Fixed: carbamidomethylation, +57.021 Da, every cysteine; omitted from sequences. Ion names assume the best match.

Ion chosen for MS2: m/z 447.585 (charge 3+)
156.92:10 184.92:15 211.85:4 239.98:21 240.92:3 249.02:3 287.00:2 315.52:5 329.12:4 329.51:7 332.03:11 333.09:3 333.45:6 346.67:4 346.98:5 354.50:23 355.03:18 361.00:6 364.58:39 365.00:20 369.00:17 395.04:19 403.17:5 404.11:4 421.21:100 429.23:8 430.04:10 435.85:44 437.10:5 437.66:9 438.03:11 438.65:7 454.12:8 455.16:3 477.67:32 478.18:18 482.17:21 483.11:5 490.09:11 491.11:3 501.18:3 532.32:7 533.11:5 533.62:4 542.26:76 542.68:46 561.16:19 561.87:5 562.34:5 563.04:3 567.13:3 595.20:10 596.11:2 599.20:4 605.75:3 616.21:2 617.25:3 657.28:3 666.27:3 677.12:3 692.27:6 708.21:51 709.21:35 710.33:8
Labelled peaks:
b2-H2O+: 239.98
y7++: 364.58
b3-H2O+: 369.00
y8++ or b8++: 421.21
y9++: 477.67
b4-H2O+: 482.17
b4-H2O+ isotope: 483.11
y4+: 501.18
y10++: 542.26
b5-H2O+: 595.20
b5-H2O+ isotope: 596.11
y6+: 657.28
Assignment: EQEILAGVEKPK
Estimated confidence: very high
Other contenders: none
PTMs: none
Monoisotopic mass: 1339.7347 Da
Bonds covered: 5 of 11
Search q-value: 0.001
Residues the ladder does not order: E1-Q2, G7-V8, E9-K12

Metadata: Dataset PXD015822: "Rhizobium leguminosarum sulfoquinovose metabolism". The sample was prepared from Rhizobium cf. leguminosarum. Conditions of this sample: material: whole cell lysate; treatment: sulfoquinovose. Digested with trypsin. Precursors were fragmented using CID; instrument: LTQ Orbitrap Elite. Fragment m/z values are accurate only to about 0.5.